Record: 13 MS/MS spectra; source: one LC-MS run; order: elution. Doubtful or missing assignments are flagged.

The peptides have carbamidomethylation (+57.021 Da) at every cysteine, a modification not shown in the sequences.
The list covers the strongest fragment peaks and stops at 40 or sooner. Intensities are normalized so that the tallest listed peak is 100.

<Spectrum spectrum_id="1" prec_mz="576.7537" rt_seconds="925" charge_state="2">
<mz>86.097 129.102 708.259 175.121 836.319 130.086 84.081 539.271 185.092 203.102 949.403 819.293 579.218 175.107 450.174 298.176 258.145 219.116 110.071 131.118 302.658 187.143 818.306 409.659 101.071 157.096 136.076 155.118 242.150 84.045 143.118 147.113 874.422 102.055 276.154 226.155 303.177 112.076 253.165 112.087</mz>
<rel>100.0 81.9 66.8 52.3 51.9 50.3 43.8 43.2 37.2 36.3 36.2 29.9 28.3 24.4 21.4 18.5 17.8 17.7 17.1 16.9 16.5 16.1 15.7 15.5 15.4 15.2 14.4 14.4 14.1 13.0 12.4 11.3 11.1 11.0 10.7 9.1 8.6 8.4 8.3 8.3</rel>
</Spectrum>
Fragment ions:
450.17 → y3 +CDR
579.22 → y4 +E
708.26 → y5 +E
836.32 → y6 +Q
949.40 → y7 +L
203.10 → b2 +TT
818.31 → y6-H2O
819.29 → y6-NH3
409.66 → y6-H2O 2+
185.09 → b2-H2O
298.18 → b3-H2O
175.11 → a2
242.15 → int LQ
84.05 → immonium E-H2O
86.10 → immonium L/I
101.07 → immonium Q
102.06 → immonium E
112.09 → immonium R-NH3
Plausible peptides: {"TTLQEECDR picked at isotope +1": "99%"}
Modifications: only the fixed ones | Calculated mass: 1150.4925 Da | Bonds covered: 5 of 8 | Protein match: Zinc finger protein 91 (EmuJ_001187100, A0A068Y1G2) | Residues: 427-435 | Precursor neutral mass: 1151.493 Da (M+1 peak)

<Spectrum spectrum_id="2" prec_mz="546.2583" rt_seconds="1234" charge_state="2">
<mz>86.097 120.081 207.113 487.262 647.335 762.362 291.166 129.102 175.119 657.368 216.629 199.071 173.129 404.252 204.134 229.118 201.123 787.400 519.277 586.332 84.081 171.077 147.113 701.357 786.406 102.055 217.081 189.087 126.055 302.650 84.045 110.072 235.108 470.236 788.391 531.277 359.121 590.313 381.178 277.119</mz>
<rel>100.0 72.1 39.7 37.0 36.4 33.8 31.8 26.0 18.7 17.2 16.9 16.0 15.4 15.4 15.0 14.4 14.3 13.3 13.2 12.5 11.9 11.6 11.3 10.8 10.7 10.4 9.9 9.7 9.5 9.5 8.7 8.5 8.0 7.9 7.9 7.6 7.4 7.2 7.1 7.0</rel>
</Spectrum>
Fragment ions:
147.11 → y1 +K
204.13 → y2 +G
291.17 → y3 +S
404.25 → y4 +L
519.28 → y5 +D
590.31 → y6 +A
647.34 → y7 +G
762.36 → y8 +D
217.08 → b2 +ES
129.10 → y1-H2O
199.07 → b2-H2O
102.06 → a1
189.09 → a2
173.13 → int SL-CO
201.12 → int SL
229.12 → int LD
359.12 → int DGAD
84.05 → immonium E-H2O
84.08 → immonium K-NH3
86.10 → immonium L/I
Plausible peptides: {"ESLDGADLSGK": "90%"}
Modifications: none | Calculated mass: 1090.5142 Da | Bonds covered: 9 of 10 | Protein match: p30 dbc protein (A0A068Y9Q0) | Residues: 845-855 | Precursor neutral mass: 1090.502 Da

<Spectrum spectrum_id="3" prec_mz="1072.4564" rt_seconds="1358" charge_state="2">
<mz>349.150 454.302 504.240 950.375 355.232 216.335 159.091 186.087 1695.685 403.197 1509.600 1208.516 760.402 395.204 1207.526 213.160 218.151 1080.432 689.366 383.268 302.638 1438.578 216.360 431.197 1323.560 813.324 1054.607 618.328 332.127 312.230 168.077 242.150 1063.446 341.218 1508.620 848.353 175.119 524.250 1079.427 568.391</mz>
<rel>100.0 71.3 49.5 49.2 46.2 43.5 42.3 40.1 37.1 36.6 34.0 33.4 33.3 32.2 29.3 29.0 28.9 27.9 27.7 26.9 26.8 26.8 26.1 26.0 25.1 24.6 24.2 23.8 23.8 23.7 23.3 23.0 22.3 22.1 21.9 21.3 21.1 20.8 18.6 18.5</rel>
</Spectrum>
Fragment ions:
175.12 → y1 +R
395.20 → y3 +YG
524.25 → y4 +E
813.32 → y6 +CE
950.38 → y7 +H
1079.43 → y8 +E
1207.53 → y9 +K
1508.62 → y12 +ADD
186.09 → b2 +QG
349.15 → b3 +Y
168.08 → b2-H2O
332.13 → b3-NH3
431.20 → b4-NH3
159.09 → immonium W
1080.43 → y8 M+1
Plausible peptides: {"QGYVWADDKEHCEEYGR picked at isotope +2": "99%"}
Modifications: only the fixed ones | Calculated mass: 2140.8909 Da | Bonds covered: 10 of 16 | Protein match: RNA-splicing ligase RtcB homolog (EmuJ_001000200, A0A068YG30) | Residues: 182-198 | Precursor neutral mass: 2142.898 Da (M+2 peak)

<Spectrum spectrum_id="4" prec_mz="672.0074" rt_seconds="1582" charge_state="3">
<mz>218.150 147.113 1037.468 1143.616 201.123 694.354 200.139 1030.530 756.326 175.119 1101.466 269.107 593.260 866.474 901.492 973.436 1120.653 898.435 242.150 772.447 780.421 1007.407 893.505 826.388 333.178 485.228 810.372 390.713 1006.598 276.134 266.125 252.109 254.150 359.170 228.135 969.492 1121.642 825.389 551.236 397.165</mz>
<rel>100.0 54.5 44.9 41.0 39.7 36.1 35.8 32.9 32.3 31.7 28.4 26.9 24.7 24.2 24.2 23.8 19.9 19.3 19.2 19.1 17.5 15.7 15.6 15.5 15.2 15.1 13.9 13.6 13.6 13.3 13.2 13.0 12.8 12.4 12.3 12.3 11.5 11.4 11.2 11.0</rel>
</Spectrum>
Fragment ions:
147.11 → y1 +K
218.15 → y2 +A
333.18 → y3 +D
593.26 → y5 +ME
756.33 → y6 +Y
780.42 → b7
390.71 → b7 2+
893.51 → b8 +L
1006.60 → b9 +L
898.44 → b15 2+
200.14 → y2-H2O
201.12 → y2-NH3
397.17 → int MHQ
Plausible peptides: {"KLMHQAALLNHYMEDAK picked at isotope +1": "99%"}
Modifications: none | Calculated mass: 2011.9972 Da | Bonds covered: 8 of 16 | Protein match: thioredoxin-disulfide reductase (NADPH) (EmuJ_000222300, A0A087W1F1) | Residues: 128-144 | Precursor neutral mass: 2013.000 Da (M+1 peak)

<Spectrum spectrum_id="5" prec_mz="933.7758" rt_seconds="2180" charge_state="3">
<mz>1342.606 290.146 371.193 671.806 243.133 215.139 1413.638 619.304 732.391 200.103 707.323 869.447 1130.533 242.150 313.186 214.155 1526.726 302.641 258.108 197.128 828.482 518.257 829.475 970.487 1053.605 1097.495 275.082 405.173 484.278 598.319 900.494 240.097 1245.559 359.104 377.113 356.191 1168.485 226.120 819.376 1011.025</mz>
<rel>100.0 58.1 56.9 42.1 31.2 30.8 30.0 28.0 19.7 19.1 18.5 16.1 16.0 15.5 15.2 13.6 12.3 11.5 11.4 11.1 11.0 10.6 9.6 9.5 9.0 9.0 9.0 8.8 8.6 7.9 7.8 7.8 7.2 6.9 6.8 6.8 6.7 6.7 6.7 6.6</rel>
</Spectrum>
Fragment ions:
290.15 → y2 +DR
405.17 → y3 +D
518.26 → y4 +L
619.30 → y5 +T
732.39 → y6 +L
869.45 → y7 +H
970.49 → y8 +T
1130.53 → y9 +C
1245.56 → y10 +D
1342.61 → y11 +P
671.81 → y11 2+
1413.64 → y12 +A
707.32 → y12 2+
1526.73 → y13 +L
243.13 → b2 +LE
371.19 → b3 +Q
484.28 → b4 +L
598.32 → b5 +N
819.38 → y14-NH3 2+
215.14 → a2
200.10 → int AQ
214.16 → int QL-CO
240.10 → int EQ-H2O
242.15 → int QL
258.11 → int EQ
275.08 → int NC
313.19 → int AQL
356.19 → int QLN
359.10 → int CDT-H2O
377.11 → int CDT
Plausible peptides: {"LEQLNCDTVAQLAPDCTHLTLDDR picked at isotope +1": "99%"}
Modifications: only the fixed ones | Calculated mass: 2797.3011 Da | Bonds covered: 16 of 23 | Protein match: Betaine aldehyde dehydrogenase (EmuJ_000904200, A0A068YA49) | Residues: 508-531 | Precursor neutral mass: 2798.306 Da (M+1 peak)

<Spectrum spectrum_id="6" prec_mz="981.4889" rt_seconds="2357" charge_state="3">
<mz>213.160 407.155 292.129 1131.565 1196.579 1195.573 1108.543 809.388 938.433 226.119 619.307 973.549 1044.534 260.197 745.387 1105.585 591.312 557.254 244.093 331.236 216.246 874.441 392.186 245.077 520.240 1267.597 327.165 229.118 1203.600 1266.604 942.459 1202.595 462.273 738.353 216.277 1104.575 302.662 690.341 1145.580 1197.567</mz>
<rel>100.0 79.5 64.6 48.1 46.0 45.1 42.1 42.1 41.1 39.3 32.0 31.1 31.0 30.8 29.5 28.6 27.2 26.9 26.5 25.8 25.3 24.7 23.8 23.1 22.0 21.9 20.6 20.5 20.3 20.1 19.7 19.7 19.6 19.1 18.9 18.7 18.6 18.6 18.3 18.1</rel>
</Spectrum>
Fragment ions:
260.20 → y2 +LK
331.24 → y3 +A
462.27 → y4 +M
591.31 → y5 +E
738.35 → y6 +M[Oxidation]
809.39 → y7 +A
938.43 → y8 +E
1108.54 → y10 +GL
1195.57 → y11 +S
1266.60 → y12 +A
213.16 → b2 +IV
619.31 → b5 +YQD
745.39 → y7-CH4SO
1044.53 → y10-CH4SO
1131.57 → y11-CH4SO
327.17 → int PQT
407.16 → int YQD
520.24 → int YQDI
557.25 → int PQTTE
1196.58 → y11 M+1
1267.60 → y12 M+1
Plausible peptides: {"IVYQDIAKPQTTEWASGLEAM[Oxidation]EMALK picked at isotope +3": "75%", "IVYQDIAKPQ[Deamidated]TTEWASGLEAM[Oxidation]EMALK picked at isotope +2": "10%"}
Either deamidation, or the instrument picked a heavier isotope.
Protein match: Ferritin (EmuJ_000382200, A0A068Y3H6) | Residues: 76-101 | Precursor neutral mass: 2941.445 Da (M+3 peak)

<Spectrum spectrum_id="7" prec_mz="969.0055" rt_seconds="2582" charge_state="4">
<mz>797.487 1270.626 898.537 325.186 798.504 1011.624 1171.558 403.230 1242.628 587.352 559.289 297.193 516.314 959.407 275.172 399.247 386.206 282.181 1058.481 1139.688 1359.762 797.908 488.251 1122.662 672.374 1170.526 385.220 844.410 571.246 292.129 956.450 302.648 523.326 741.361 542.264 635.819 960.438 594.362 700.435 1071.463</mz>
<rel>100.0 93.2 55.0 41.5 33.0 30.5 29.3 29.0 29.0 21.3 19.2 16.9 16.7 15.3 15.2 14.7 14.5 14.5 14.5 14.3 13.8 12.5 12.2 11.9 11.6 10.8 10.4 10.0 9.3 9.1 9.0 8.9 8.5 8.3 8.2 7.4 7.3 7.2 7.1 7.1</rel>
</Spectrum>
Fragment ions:
275.17 → y3 +AGK
403.23 → y4 +Q
516.31 → y5 +I
587.35 → y6 +A
700.44 → y7 +L
797.49 → y8 +P
399.25 → y8 2+
898.54 → y9 +T
1011.62 → y10 +L
1139.69 → y11 +Q
1359.76 → y13 +GY
1171.56 → b10
1270.63 → b11 +V
635.82 → b11 2+
741.36 → b13 2+ +PN
797.91 → b14 2+ +I
385.22 → y4-H2O
386.21 → y4-NH3
1242.63 → a11
282.18 → int PLA
292.13 → int YQ
325.19 → int PNI
488.25 → int PNIY
523.33 → int PLAIQ
559.29 → int PNIYA
594.36 → int PLAIQA
672.37 → int PNIYAI
Plausible peptides: {"VIVDDEERTNVPNIYAIGDVNNAGYQLTPLAIQAGK picked at isotope +2": "85%", "something unlisted": "15%"}
Modifications: none | Calculated mass: 3869.9799 Da | Bonds covered: 14 of 35 | Protein match: thioredoxin-disulfide reductase (NADPH) (EmuJ_000222300, A0A087W1F1) | Residues: 377-412 | Precursor neutral mass: 3871.993 Da (M+2 peak)

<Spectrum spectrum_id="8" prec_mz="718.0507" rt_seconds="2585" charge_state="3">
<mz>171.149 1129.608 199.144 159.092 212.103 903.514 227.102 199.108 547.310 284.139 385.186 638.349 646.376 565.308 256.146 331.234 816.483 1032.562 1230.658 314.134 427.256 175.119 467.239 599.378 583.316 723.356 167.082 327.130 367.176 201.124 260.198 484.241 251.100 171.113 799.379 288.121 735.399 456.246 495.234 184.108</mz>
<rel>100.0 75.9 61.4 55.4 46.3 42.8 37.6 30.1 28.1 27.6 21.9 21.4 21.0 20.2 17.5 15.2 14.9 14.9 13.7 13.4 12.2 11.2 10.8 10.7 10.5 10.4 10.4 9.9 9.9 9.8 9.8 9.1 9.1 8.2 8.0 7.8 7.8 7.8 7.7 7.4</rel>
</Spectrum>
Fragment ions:
260.20 → y2 +LK
331.23 → y3 +A
547.31 → y5 +TD
646.38 → y6 +V
816.48 → y8 +GL
903.51 → y9 +S
1032.56 → y10 +E
1129.61 → y11 +P
565.31 → y11 2+
1230.66 → y12 +T
199.14 → b2 +VV
427.26 → b4 +LD
638.35 → b6 +PN
735.40 → b7 +P
171.15 → a2
171.11 → int GL
184.11 → int PN-CO
199.11 → int TP
201.12 → int VT
212.10 → int PN
227.10 → int PE
256.15 → int PW-CO
284.14 → int PW
288.12 → int TDA
314.13 → int PES
327.13 → int DPN
367.18 → int PWT-H2O
385.19 → int PWT
484.24 → int PESGL
495.23 → int PNPW
159.09 → immonium W
Plausible peptides: {"VVLDPNPWTPESGLVTDALK picked at isotope +1": "99%"}
Modifications: none | Calculated mass: 2150.1259 Da | Bonds covered: 13 of 19 | Protein match: long-chain-fatty-acid--CoA ligase (EmuJ_000376500, A0A068XW80) | Residues: 758-777 | Precursor neutral mass: 2151.130 Da (M+1 peak)

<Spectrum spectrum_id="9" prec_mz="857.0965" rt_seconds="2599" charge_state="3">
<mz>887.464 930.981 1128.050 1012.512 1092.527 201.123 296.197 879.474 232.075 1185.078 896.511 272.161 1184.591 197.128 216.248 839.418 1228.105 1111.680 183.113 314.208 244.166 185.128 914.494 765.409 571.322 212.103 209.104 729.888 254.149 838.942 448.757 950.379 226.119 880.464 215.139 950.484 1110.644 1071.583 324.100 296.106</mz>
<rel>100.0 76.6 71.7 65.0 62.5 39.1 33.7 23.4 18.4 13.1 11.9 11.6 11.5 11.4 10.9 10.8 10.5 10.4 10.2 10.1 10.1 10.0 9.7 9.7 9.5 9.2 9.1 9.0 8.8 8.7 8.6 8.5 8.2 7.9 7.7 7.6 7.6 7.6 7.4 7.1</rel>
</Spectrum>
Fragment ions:
896.51 → y9
448.76 → y9 2+
729.89 → y14 2+
765.41 → y15 2+ +A
838.94 → y16 2+ +F
887.46 → y17 2+ +P
930.98 → y18 2+ +S
1012.51 → y19 2+ +Y
1092.53 → y20 2+ +C
1128.05 → y21 2+ +A
1184.59 → y22 2+ +I
1228.11 → y23 2+ +S
201.12 → b2 +IS
314.21 → b3 +I
879.47 → y9-NH3
183.11 → b2-H2O
296.20 → b3-H2O
185.13 → int IA
226.12 → int GAP
232.08 → int AC
254.15 → int SIA-H2O
272.16 → int SIA
296.11 → int CY-CO
324.10 → int CY
Plausible peptides: {"ISIACYSPFACAFLAPAAGAPTRR picked at isotope +1": "90%"}
Modifications: only the fixed ones | Calculated mass: 2567.2777 Da | Bonds covered: 11 of 23 | Protein match: Fascin 2 (EmuJ_000181100, A0A087W040) | Residues: 478-501 | Precursor neutral mass: 2568.268 Da (M+1 peak)

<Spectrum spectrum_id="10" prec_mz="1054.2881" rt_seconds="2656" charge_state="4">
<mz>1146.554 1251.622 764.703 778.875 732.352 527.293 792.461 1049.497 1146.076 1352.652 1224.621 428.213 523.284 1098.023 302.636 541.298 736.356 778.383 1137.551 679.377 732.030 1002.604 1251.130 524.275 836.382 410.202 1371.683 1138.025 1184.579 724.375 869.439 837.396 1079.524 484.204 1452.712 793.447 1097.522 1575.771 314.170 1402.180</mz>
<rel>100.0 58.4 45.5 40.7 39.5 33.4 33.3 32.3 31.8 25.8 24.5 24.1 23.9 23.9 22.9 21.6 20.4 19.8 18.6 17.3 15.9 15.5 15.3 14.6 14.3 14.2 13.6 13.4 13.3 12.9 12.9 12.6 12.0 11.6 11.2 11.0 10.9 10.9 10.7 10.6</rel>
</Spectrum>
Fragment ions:
527.29 → y5
869.44 → y9
778.88 → y14 2+
836.38 → y15 2+ +D
1049.50 → y19 2+
1098.02 → y20 2+ +P
732.35 → y20 3+
1146.55 → y21 2+ +P
764.70 → y21 3+
1251.62 → y23 2+ +PI
1352.65 → y25 2+ +TT
1402.18 → y26 2+ +V
1452.71 → y27 2+ +T
1224.62 → y34 3+
314.17 → b3 +EAL
428.21 → b4 +N
541.30 → b5 +I
1137.55 → y21-H2O 2+
1138.03 → y21-NH3 2+
410.20 → b4-H2O
523.28 → b5-H2O
524.28 → b5-NH3
Plausible peptides: {"EALNIITDVTTHTVTTPIPPPITDDWRESEIGGN[Deamidated]GTPPR picked at isotope +2": "90%"}
Modifications: deamidation on N34 | Calculated mass: 4211.1022 Da | Bonds covered: 14 of 38 | Protein match: dynamin GTPase (EmuJ_000105900, A0A087VYT3) | Residues: 729-767 | Precursor neutral mass: 4213.123 Da (M+2 peak)

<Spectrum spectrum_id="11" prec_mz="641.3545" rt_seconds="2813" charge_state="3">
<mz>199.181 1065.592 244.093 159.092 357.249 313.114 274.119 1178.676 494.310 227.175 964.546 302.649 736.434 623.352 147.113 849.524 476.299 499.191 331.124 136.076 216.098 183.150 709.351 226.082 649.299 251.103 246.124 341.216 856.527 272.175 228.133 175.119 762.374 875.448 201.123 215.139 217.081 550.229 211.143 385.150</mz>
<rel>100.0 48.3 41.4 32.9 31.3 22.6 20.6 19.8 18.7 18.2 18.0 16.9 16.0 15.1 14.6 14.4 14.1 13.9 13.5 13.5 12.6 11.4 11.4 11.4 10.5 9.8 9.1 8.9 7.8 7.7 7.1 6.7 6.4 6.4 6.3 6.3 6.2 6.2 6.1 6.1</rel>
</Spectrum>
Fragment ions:
147.11 → y1 +K
357.25 → y3 +PI
494.31 → y4 +H
623.35 → y5 +E
736.43 → y6 +I
849.52 → y7 +L
964.55 → y8 +D
1065.59 → y9 +T
1178.68 → y10 +I
227.18 → b2 +LI
341.22 → b3 +N
476.30 → y4-H2O
199.18 → a2
183.15 → int PI-CO
211.14 → int PI
215.14 → int IT
216.10 → int NE-CO
217.08 → int ES
226.08 → int NE-H2O
228.13 → int IN
244.09 → int NE
246.12 → int SW-CO
274.12 → int SW
313.11 → int NES-H2O
331.12 → int NES
159.09 → immonium W
Plausible peptides: {"LINESWITDLIEHPIK picked at isotope +1": "99%"}
Modifications: none | Calculated mass: 1920.0357 Da | Bonds covered: 11 of 15 | Protein match: U4:U6 small nuclear ribonucleoprotein Prp3 (EmuJ_000797200, A0A068Y6I1) | Residues: 272-287 | Precursor neutral mass: 1921.042 Da (M+1 peak)

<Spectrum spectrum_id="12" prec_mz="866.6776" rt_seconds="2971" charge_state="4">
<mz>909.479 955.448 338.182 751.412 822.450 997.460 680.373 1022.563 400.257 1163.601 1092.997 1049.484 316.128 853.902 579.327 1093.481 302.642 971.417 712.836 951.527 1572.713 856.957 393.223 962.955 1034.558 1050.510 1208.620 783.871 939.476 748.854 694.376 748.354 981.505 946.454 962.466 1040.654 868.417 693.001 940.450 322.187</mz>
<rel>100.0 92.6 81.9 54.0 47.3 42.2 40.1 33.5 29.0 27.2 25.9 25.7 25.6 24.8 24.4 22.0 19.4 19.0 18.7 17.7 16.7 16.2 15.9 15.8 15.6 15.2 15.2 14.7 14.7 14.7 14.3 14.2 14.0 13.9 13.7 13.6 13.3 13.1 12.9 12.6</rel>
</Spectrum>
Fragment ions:
322.19 → y2 +FR
393.22 → y3 +A
579.33 → y5 +SV
680.37 → y6 +T
751.41 → y7 +A
822.45 → y8 +A
909.48 → y9 +S
1022.56 → y10 +I
1208.62 → y12 +DA
868.42 → b7
981.51 → b8 +I
712.84 → b12 2+
748.35 → b13 2+ +A
783.87 → b14 2+ +A
962.96 → b18 2+
853.90 → b16-H2O 2+
748.85 → b13 2+ M+1
Plausible peptides: {"LPEDRQEIEANEAAASISTSAADAISAATSVAFR picked at isotope +1": "90%"}
Modifications: none | Calculated mass: 3461.6910 Da | Bonds covered: 15 of 33 | Protein match: Ankyrin 23:unc44 (EmuJ_000467200, A0A068XYE0) | Residues: 1299-1332 | Precursor neutral mass: 3462.681 Da (M+1 peak)

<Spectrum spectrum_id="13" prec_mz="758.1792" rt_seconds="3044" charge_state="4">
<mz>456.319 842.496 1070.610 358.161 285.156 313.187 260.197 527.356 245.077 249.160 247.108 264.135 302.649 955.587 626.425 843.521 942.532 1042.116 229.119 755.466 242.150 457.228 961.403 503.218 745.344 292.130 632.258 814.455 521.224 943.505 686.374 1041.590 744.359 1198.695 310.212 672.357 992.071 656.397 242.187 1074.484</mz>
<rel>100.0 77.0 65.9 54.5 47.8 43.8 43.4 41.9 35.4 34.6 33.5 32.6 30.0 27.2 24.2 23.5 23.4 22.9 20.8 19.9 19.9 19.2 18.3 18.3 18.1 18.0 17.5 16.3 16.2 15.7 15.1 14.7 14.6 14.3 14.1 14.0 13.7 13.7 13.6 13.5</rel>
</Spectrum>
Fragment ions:
260.20 → y2 +IK
456.32 → y4 +PV
527.36 → y5 +A
626.43 → y6 +V
755.47 → y7 +E
842.50 → y8 +S
955.59 → y9 +I
1070.61 → y10 +D
1198.70 → y11 +K
656.40 → y12 2+ +L
942.53 → y17 2+
992.07 → y18 2+ +V
1041.59 → y19 2+ +V
313.19 → b3 +ALQ
242.19 → y2-H2O
229.12 → int LD
242.15 → int LQ
245.08 → int DE
264.14 → int QY-CO
292.13 → int QY
310.21 → int PVI
358.16 → int LDE
457.23 → int DEIV
521.22 → int YLDE
Plausible peptides: {"ALQYLDEIVVKEISDLKDISEVAPVIK picked at isotope +2": "99%"}
Modifications: none | Calculated mass: 3026.6791 Da | Bonds covered: 14 of 26 | Protein match: T-complex protein 1 subunit theta (EmuJ_000683800, A0A068YAT9) | Residues: 139-165 | Precursor neutral mass: 3028.688 Da (M+2 peak)

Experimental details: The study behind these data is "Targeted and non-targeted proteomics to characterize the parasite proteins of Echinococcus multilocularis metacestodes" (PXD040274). Biological source: Echinococcus multilocularis. The sample: material: metacestode vesicle tissue; method: nanoLC C18, Q Exactive, data-dependent label-free. The protease used was trypsin. The technique used to fragment the peptides was HCD.